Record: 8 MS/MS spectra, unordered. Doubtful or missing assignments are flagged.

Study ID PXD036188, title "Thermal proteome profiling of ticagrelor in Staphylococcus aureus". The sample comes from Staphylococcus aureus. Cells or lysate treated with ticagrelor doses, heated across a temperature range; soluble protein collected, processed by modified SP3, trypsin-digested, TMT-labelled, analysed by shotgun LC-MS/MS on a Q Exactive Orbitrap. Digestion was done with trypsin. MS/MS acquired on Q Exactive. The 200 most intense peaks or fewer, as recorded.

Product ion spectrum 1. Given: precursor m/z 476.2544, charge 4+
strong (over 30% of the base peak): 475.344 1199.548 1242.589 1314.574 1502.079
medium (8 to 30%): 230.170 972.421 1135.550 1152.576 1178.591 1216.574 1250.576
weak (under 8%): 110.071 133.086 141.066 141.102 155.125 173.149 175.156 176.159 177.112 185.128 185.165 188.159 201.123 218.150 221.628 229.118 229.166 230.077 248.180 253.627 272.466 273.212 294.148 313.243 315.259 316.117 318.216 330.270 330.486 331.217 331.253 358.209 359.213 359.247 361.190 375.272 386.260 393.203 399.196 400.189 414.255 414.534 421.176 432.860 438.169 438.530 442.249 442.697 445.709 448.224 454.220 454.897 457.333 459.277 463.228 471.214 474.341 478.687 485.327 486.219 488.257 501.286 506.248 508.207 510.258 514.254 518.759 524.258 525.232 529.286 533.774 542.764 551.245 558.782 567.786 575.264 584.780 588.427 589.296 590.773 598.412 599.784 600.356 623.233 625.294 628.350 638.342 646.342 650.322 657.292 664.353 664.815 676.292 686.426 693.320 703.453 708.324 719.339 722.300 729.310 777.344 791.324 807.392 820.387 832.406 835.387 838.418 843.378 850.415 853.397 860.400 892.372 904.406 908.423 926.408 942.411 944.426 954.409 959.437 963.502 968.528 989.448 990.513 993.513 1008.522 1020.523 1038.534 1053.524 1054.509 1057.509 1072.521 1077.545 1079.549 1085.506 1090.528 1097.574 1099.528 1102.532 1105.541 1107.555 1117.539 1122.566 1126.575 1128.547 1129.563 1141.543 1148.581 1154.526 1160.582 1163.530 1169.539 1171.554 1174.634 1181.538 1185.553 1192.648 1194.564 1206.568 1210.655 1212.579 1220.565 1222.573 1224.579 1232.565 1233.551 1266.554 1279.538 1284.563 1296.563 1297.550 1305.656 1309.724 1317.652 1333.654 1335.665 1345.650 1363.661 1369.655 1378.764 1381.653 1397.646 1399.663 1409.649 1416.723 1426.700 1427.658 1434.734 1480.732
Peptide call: [+229.1629]-EM[+15.9949]SVLELNDLVK[+229.1629] with a calcium ion in place of two protons (+37.947 Da); the site is not settled, probability 90%
Fragment ions:
tag ion 230.170
a(1) 331.217
b(1) 359.213
y(1)-NH3 359.247
b(2)-CH4SO 442.249
y(2)-H2O 457.333
b(2) 506.248
LE[+37.9469]LN internal 508.207
b(3)-H2O 575.264
y(3) 588.427
b(4)-CH4SO 628.350
y(4)-NH3 686.426
y(4) 703.453
b(6)-CH4SO 908.423
a(6) 944.426
b(6)-H2O 954.409
b(6) 972.421
a(7) 1057.509
b(7) 1085.506
y(7) 1097.574
b(8)-CH4SO 1135.550
a(8) 1171.554
b(8)-H2O 1181.538
y(8)-H2O 1192.648
b(8) 1199.548
y(8) 1210.655
b(9)-CH4SO 1250.576
b(9)-H2O 1296.563
b(9)-NH3 1297.550
y(9) 1309.724
b(9) 1314.574
b(10)-CH4SO 1363.661
a(10) 1399.663
b(10)-H2O 1409.649
b(10) 1427.658

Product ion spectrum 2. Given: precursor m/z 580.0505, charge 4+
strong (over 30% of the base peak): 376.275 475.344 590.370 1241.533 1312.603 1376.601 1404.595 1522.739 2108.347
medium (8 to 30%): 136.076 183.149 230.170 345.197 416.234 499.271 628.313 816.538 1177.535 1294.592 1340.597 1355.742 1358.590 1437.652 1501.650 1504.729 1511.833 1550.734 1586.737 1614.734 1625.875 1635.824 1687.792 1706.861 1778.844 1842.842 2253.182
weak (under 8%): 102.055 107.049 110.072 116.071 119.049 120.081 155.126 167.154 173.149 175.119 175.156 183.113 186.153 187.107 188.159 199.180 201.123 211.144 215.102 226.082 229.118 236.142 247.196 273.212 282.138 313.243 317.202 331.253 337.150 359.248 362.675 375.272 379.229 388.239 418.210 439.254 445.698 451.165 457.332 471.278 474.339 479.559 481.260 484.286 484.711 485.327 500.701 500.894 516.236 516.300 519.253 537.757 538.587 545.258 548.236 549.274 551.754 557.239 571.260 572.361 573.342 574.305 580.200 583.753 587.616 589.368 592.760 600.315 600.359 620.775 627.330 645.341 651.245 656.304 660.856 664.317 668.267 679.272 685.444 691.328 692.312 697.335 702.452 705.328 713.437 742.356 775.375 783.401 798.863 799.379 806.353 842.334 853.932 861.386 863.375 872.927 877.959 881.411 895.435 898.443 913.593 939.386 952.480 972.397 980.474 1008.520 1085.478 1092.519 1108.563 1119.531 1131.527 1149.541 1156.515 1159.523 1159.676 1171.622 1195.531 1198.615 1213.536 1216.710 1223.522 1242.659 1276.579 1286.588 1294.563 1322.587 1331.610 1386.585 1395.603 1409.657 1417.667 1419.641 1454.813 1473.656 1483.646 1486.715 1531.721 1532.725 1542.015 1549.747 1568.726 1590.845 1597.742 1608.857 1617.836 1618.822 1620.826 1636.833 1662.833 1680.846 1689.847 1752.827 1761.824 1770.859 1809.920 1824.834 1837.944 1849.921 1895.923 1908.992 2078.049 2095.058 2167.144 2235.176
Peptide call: no peptide assigned

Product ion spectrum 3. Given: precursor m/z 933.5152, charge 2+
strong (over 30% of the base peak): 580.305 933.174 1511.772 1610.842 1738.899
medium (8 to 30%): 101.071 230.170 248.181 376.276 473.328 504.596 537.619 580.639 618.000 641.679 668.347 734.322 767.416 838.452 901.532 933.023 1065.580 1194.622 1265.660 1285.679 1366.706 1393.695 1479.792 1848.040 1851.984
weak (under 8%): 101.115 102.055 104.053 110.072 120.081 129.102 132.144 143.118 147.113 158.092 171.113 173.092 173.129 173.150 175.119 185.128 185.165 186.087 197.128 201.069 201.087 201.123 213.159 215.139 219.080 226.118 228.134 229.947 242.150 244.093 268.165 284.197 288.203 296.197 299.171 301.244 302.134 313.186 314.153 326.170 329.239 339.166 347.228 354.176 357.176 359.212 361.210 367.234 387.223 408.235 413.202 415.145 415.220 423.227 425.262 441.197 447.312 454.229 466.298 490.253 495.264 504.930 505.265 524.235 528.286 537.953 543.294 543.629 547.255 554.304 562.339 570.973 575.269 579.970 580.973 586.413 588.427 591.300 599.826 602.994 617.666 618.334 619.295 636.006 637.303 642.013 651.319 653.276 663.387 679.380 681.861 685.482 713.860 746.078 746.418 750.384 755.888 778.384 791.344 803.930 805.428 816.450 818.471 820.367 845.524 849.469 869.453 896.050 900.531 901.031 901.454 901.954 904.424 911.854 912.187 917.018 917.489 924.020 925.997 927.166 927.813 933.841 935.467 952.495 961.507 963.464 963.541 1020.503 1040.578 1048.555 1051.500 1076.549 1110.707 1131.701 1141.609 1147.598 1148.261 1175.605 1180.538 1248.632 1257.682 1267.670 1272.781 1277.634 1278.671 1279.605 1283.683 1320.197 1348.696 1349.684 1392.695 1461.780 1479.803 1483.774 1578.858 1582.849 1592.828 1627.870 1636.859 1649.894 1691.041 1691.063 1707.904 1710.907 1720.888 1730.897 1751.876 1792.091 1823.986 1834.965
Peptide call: [+229.1629]-MEEDGLFEVLPK[+229.1629] via the M+1 peak, probability 70%
Fragment ions:
immonium E 102.055
immonium M 104.053
immonium F 120.081
tag ion 230.170
b(1) 361.210
y(1) 376.276
y(2) 473.328
b(2) 490.253
y(3) 586.413
a(3) 591.300
b(3) 619.295
y(10)-H2O^2 679.380
y(4) 685.482
b(4) 734.322
b(5) 791.344
b(6) 904.424
b(7) 1051.500
y(8) 1131.701
b(8) 1180.538
b(9) 1279.605
b(10) 1392.695
b(10) M+1 1393.695

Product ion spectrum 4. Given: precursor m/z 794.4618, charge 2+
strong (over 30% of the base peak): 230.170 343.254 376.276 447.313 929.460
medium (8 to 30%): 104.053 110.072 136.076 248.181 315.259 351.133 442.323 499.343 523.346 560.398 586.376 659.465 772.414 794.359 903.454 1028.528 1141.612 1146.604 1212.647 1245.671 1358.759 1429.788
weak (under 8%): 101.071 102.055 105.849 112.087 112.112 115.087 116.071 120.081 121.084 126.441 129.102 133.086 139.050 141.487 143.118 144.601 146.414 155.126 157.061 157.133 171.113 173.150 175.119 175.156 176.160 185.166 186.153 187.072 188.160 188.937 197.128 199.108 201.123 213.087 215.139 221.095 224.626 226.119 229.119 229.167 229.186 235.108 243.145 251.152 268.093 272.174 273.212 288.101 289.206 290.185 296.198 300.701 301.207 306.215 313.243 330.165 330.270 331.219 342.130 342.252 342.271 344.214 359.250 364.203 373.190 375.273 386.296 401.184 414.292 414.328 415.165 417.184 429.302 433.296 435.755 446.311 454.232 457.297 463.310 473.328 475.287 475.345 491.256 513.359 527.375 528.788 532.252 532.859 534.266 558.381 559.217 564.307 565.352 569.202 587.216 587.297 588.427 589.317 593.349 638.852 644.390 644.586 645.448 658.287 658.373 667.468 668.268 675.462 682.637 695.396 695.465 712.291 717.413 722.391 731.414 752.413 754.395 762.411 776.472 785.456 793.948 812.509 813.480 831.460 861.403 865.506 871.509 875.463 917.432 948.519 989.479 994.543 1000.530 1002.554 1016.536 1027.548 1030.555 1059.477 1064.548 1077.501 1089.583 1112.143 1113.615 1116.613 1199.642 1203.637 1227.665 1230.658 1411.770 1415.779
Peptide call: [+229.1629]-LVGSMD[-18.0106]DVIAK[+229.1629], probability 45% or [+229.1629]-LVGSMDD[-18.0106]VIAK[+229.1629], probability 45%
Fragment ions (first sequence):
immonium M 104.053
tag ion 230.170
a(1) 315.259
b(1) 343.254
y(1)-NH3 359.250
y(1) 376.276
a(2) 414.328
y(2)-H2O 429.302
b(2) 442.323
y(2) 447.313
b(3) 499.343
a(4) 558.381
y(3) 560.398
b(4) 586.376
y(4) 659.465
b(5) 717.413
precursor-H2O^2 785.456
y(6) 871.509
b(7) 929.460
a(8) 1000.530
y(7) 1002.554
b(8) 1028.528
y(8) 1089.583
a(9) 1113.615
b(9) 1141.612
y(9) 1146.604
b(10) 1212.647
y(10)-H2O 1227.665
y(10) 1245.671

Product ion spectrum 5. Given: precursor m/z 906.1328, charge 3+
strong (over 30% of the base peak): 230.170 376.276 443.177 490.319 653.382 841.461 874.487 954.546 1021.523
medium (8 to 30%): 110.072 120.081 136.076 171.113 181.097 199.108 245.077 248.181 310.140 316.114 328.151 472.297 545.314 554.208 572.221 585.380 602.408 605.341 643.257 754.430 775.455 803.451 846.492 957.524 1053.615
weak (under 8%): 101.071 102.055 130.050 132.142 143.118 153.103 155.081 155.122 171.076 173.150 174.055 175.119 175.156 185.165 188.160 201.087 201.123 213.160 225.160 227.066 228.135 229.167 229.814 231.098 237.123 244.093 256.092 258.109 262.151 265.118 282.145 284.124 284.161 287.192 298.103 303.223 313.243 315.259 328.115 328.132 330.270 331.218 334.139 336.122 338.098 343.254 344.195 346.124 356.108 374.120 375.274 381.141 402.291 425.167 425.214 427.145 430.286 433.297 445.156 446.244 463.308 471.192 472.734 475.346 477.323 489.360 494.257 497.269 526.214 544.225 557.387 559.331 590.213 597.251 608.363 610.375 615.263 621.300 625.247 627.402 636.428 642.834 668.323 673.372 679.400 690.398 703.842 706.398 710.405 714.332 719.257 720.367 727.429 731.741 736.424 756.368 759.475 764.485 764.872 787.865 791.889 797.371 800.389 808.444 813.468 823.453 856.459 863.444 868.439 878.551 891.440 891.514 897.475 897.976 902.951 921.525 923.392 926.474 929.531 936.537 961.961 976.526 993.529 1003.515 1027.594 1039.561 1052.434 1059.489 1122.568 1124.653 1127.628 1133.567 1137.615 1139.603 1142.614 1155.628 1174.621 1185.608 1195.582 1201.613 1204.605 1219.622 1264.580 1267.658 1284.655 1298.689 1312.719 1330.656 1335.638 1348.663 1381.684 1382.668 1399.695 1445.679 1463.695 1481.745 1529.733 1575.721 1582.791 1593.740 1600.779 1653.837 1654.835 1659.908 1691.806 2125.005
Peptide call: [+229.1629]-LELW[+31.9898]AM[+15.9949]PTEDEAVISTYNK[+229.1629], probability 90%
Fragment ions:
immonium E 102.055
immonium Y 136.076
AV-CO internal 143.118
AV internal 171.113
PT-H2O internal 181.097
VI-CO internal 185.165
PT internal 199.108
EA internal 201.087
IS internal 201.123
VI internal 213.160
ED-H2O internal 227.066
tag ion 230.170
TE internal 231.098
TY-CO internal 237.123
ED internal 245.077
TY internal 265.118
DEA-H2O internal 298.103
PTE-H2O internal 310.140
a(1) 315.259
DEA internal 316.114
TED-H2O internal 328.115
PTE internal 328.151
b(1) 343.254
TED internal 346.124
EDE-H2O internal 356.108
EDE internal 374.120
y(1) 376.276
PTED internal 443.177
EDEA internal 445.156
b(2) 472.297
y(2) 490.319
a(3) 557.387
PTEDE internal 572.221
b(3) 585.380
PTEDEA internal 643.257
y(3) 653.382
y(4)-H2O 736.424
y(4) 754.430
a(4) 775.455
b(4) 803.451
y(5)-H2O 823.453
y(5) 841.461
a(5) 846.492
b(5) 874.487
y(6)-H2O 936.537
y(6) 954.546
b(6)-CH4SO 957.524
a(6) 993.529
b(6)-H2O 1003.515
b(6) 1021.523
y(7) 1053.615
y(8) 1124.653
b(8)-CH4SO 1155.628
b(8)-H2O 1201.613
b(8) 1219.622
b(9)-H2O 1330.656
b(9) 1348.663
b(10)-CH4SO 1399.695
b(10)-H2O 1445.679
b(10) 1463.695

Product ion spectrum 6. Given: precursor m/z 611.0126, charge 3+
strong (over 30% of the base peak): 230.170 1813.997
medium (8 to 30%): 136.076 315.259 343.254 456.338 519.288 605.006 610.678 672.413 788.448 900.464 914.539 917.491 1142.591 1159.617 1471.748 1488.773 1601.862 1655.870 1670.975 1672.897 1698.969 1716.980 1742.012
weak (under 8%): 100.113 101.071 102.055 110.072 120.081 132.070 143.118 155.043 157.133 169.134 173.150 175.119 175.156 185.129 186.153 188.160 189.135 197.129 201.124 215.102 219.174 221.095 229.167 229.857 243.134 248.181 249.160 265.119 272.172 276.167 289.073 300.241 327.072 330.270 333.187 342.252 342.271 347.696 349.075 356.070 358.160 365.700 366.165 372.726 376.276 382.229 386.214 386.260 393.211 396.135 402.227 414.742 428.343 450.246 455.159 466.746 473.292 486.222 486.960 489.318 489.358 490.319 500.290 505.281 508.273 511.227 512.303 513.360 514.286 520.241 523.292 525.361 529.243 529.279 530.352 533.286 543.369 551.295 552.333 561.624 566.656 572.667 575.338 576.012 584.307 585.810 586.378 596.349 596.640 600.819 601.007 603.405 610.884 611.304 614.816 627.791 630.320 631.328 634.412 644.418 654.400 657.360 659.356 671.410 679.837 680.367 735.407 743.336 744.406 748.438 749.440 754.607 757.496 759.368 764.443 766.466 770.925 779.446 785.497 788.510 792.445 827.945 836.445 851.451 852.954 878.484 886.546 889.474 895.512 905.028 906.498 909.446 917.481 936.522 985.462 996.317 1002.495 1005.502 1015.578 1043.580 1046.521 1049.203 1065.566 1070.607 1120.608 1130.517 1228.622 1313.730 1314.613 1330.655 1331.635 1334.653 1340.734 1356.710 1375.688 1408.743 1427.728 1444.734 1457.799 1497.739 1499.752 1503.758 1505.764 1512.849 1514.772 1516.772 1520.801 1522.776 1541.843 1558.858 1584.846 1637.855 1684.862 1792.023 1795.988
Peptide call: [+229.1629]-LISELEEYIK[+229.1629]N + a sodium ion in place of a proton (+21.982 Da) (site open), probability 90%
Fragment ions:
immonium E 102.055
immonium Y 136.076
tag ion 230.170
a(1) 315.259
b(1) 343.254
a(2) 428.343
y(5)-H2O^2 450.246
b(2) 456.338
y(2)-NH3 473.292
y(2) 490.319
b(3)-H2O 525.361
b(3) 543.369
y(3)-NH3 586.378
y(3) 603.405
precursor-H2O^3 605.006
YIK[+229.1629] internal 634.412
a(4) 644.418
b(4)-H2O 654.400
b(4) 672.413
y(9)-NH3^2 679.837
y(4)-NH3 749.440
y(4) 766.466
b(5) 785.497
a(6) 886.546
y(5)-NH3 900.464
b(6) 914.539
y(5) 917.491
b(7) 1065.566
y(7)-NH3 1142.591
y(7) 1159.617
b(8) 1228.622
y(9) 1375.688
y(10)-NH3 1471.748
y(10) 1488.773
a(10) 1670.975
b(10) 1698.969

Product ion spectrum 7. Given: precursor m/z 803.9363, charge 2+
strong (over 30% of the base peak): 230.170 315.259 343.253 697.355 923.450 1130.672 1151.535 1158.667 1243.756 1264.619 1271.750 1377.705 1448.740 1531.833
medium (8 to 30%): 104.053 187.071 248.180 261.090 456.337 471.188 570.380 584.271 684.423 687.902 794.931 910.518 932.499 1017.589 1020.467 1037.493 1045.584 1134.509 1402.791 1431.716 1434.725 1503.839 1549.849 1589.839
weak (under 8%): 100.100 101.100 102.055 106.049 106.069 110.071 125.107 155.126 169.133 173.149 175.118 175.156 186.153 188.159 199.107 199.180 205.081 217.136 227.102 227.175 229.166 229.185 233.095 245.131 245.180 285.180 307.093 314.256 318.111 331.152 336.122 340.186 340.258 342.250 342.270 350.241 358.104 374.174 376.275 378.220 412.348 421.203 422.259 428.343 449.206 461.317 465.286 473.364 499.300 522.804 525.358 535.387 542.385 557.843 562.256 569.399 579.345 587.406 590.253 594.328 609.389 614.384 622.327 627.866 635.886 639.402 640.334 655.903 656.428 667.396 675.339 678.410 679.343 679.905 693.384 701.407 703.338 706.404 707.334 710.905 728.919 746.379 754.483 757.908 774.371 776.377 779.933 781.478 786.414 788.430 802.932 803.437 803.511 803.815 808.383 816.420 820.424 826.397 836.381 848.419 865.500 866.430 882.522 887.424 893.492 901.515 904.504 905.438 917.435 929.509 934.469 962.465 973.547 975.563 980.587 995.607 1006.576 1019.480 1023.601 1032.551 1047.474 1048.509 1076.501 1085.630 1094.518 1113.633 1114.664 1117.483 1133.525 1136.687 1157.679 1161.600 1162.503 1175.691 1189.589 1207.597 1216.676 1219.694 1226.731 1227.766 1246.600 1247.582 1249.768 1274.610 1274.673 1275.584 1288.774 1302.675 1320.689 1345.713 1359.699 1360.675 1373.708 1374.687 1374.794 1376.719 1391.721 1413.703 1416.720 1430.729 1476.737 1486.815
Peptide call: no confident match

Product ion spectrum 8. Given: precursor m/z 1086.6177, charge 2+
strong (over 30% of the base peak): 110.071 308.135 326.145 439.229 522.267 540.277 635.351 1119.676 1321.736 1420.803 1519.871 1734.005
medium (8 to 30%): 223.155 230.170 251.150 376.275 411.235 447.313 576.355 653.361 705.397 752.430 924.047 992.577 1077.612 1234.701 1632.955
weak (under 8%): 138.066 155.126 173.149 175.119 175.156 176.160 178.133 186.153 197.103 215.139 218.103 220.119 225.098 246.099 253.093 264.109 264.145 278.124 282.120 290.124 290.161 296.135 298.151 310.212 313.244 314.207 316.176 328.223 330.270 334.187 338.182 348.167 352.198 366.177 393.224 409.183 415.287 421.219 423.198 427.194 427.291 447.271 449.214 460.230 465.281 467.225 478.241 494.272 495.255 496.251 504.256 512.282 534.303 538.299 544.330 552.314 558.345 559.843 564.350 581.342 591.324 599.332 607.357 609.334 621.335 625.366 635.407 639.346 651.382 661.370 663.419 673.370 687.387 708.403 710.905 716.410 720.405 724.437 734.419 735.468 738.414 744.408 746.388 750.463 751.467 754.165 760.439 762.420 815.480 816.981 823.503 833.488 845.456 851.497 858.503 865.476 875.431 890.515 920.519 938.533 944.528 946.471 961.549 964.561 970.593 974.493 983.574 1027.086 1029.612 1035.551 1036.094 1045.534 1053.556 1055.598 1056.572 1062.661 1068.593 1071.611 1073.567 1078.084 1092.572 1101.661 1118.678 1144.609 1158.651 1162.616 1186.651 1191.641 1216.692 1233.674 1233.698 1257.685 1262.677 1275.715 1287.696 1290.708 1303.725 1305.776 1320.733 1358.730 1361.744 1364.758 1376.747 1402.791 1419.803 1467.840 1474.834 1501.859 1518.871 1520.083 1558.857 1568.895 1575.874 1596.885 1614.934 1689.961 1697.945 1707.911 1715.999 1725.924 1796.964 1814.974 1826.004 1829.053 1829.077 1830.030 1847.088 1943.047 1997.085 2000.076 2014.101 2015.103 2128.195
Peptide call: TSHITIVVSDGK[+229.1629]EEAK[+229.1629], probability 99%
Fragment ions:
immonium H 110.071
SH-CO internal 197.103
IT internal 215.139
HI-CO internal 223.155
SH internal 225.098
tag ion 230.170
HI internal 251.150
a(3) 298.151
b(3)-H2O 308.135
ITI-H2O internal 310.212
TIV internal 314.207
b(3) 326.145
ITI internal 328.223
HIT-H2O internal 334.187
SHI internal 338.182
HIT internal 352.198
y(1) 376.275
a(4) 411.235
GK[+229.1629] internal 415.287
b(4)-H2O 421.219
ITIV internal 427.291
b(4) 439.229
y(2) 447.313
HITI internal 465.281
a(5) 512.282
b(5)-H2O 522.267
b(5) 540.277
GK[+229.1629]E internal 544.330
y(3)-H2O 558.345
y(3) 576.355
a(6) 625.366
b(6)-H2O 635.351
b(6) 653.361
y(8)^2 661.370
GK[+229.1629]EE internal 673.370
y(4)-H2O 687.387
y(4) 705.397
y(9)^2 710.905
a(7) 724.437
b(12)^2 734.419
b(7) 752.430
y(10)^2 760.439
y(11)^2 816.981
a(8) 823.503
b(8)-H2O 833.488
b(8) 851.497
y(12)-H2O^2 858.503
b(9)-H2O 920.519
y(13)^2 924.047
b(9) 938.533
y(14)-H2O^2 983.574
y(14)^2 992.577
y(15)-H2O^2 1027.086
b(10)-H2O 1035.551
y(15)^2 1036.094
b(10) 1053.556
y(5) 1062.661
precursor-H2O^2 1077.612
b(11)-H2O 1092.572
y(6)-H2O 1101.661
y(6) 1119.676
y(7)-H2O 1216.692
y(7) 1234.701
y(8)-H2O 1303.725
y(8) 1321.736
y(9)-H2O 1402.791
y(9) 1420.803
b(12) 1467.840
y(10)-H2O 1501.859
y(10) 1519.871
b(13) 1596.885
y(11)-H2O 1614.934
y(11) 1632.955
b(14)-H2O 1707.911
y(12)-H2O 1715.999
b(14) 1725.924
y(12) 1734.005
b(15) 1796.964
y(13)-H2O 1829.077
y(13) 1847.088